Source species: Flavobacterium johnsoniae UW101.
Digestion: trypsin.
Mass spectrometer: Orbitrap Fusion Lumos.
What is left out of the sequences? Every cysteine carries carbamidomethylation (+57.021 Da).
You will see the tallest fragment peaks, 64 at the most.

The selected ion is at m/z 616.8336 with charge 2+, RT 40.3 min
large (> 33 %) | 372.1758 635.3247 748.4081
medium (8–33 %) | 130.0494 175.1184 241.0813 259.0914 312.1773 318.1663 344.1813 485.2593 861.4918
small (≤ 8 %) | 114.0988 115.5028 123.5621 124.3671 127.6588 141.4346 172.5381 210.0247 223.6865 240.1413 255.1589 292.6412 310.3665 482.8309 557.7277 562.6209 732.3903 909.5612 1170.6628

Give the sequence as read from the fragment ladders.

The precursor ion at m/z 616.8336 carries charge 2+, so its neutral mass is 1231.653 Da.

With water plus a proton (19.018) as the starting point, the y ladder from the C-terminus reads:
y1 175.1184: +156.1006 = R
y2 312.1773: +137.0589 = H
y ion 635.3247: +323.1474 = a gap that could be H + W
y ion 748.4081: +113.0834 = L/I
y ion 861.4918: +113.0837 = L/I
Between the last y ion and the whole peptide (MH+): 371.17 = a gap that this step does not resolve

Take a proton (1.007) as the start and read the b series from the N-terminus:
b1 130.0494: +129.0421 = a gap consistent with E
b2 259.0914: +129.0420 = E
b3 372.1758: +113.0844 = L/I
b4 485.2593: +113.0835 = L/I

Sequence with mass gaps: [129.0421]ELLL[323.1474]HR. L stands for leucine or isoleucine, which have the same mass.

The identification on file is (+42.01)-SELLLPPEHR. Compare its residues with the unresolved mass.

129.0421 = (+42.01)-S (calculated 129.043)
323.1474 = PPE (calculated 323.148)
Whole peptide: calculated 1231.656 Da, measured 1231.653.

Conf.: firm, 99%
Fragment annotation:
130.0494 → b1
175.1184 → y1
241.0813 → b2-H2O
259.0914 → b2
312.1773 → y2
318.1663 → y5^2
344.1813 → a3
372.1758 → b3
485.2593 → b4
635.3247 → y5
748.4081 → y6
861.4918 → y7